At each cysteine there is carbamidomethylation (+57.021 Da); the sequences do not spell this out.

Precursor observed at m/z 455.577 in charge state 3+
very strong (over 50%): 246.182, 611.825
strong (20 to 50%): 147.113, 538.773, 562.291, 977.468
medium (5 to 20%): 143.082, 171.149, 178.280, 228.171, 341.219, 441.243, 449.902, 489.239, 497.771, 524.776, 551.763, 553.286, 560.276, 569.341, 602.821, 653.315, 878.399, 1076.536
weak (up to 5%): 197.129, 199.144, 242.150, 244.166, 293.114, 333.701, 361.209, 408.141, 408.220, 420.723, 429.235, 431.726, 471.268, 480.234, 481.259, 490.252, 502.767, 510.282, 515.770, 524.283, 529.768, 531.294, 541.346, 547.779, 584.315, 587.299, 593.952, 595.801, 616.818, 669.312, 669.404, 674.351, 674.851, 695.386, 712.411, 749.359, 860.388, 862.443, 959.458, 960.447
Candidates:
- (+43.01)-VVERGKYEDVK [85%]
Modified residues: carbamylation on the N-terminus; Theoretical neutral mass: 1363.7096 Da; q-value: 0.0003; Neutral mass: 1363.709 Da; Residues whose order the peaks leave open: R4-G5
Peak annotations:
143.082 b1
147.113 y1
228.171 y2-H2O
242.150 b2
246.182 y2
293.114 int. YE
361.209 y3
408.141 int. YED
408.220 y10³⁺
429.235 b7-H2O²⁺
449.902 precursor-NH3³⁺
471.268 int. ERGK
490.252 y4
497.771 y8²⁺
502.767 b8²⁺
551.763 b9-NH3²⁺
553.286 y9-H2O²⁺
560.276 b9²⁺
562.291 y9²⁺
584.315 b5
602.821 y10-H2O²⁺
611.825 y10²⁺
653.315 y5
695.386 b6-NH3
712.411 b6

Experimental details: Species listed for the study: Homo sapiens and Mus musculus. The study asks how the dioxygenase JMJD5 acts on its targets and identifies arginine hydroxylation of ISY1, which then inhibits PRMT6. These runs analyse ISY1 in the presence of wild-type or catalytically dead JMJD5, in triplicate, presumably to detect the JMJD5-dependent hydroxylation. Sample conditions: genotype: JMJD5 wild type. Enzymatic digestion was performed using trypsin. Tandem mass spectra were obtained on Orbitrap Fusion Lumos by means of HCD fragmentation.